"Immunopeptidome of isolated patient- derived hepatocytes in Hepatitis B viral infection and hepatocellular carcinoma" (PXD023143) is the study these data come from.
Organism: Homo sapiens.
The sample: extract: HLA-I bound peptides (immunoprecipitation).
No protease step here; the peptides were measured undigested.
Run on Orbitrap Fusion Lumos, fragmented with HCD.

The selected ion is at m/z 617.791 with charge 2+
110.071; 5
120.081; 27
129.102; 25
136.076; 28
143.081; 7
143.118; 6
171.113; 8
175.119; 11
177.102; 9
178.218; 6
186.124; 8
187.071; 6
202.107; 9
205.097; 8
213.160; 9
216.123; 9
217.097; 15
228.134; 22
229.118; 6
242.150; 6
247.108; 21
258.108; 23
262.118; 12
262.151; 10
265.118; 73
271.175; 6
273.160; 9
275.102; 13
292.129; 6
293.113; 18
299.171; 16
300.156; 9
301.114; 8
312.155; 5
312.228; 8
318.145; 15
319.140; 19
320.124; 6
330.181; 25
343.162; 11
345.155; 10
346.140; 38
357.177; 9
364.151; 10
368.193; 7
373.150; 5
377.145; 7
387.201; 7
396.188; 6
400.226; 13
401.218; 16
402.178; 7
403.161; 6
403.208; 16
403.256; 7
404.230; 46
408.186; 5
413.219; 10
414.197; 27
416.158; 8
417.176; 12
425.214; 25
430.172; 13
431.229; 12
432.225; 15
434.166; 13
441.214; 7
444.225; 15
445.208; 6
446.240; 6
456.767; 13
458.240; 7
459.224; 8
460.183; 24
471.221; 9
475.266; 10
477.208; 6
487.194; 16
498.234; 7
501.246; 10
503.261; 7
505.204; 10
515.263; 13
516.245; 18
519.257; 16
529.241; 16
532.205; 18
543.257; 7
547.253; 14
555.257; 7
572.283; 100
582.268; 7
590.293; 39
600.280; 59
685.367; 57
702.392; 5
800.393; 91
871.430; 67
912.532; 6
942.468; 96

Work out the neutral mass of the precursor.
1233.567 Da, i.e. (m/z − 1.00728) × 2.

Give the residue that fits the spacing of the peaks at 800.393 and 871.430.
The spacing of 71.037 matches alanine (A), whose residue mass is 71.037.

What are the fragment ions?
175.119 [y1 +R] | 262.151 [y2 +S] | 425.214 [y3 +Y] | 572.283 [y4 +F] | 685.367 [y5 +I] | 800.393 [y6 +D] | 871.430 [y7 +A] | 942.468 [y8 +A] | 293.113 [b2 +EY] | 364.151 [b3 +A] | 408.186 [y3-NH3] | 555.257 [y4-NH3] | 275.102 [b2-H2O] | 346.140 [b3-H2O] | 417.176 [b4-H2O] | 532.205 [b5-H2O] | 265.118 [a2] | 143.081 [int. AA] | 187.071 [int. AD] | 229.118 [int. DI] | 258.108 [int. AAD] | 300.156 [int. ADI] | 120.081 [imm F] | 136.076 [imm Y]

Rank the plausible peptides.
EYAADIFYSR [99%]

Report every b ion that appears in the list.
b2 and b3.

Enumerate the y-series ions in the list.
y1, y2, y3, y4, y5, y6, y7 and y8.

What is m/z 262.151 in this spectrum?
The peak at m/z 262.151 belongs to y2, i.e. the last 2 residues (SR), charge 1+.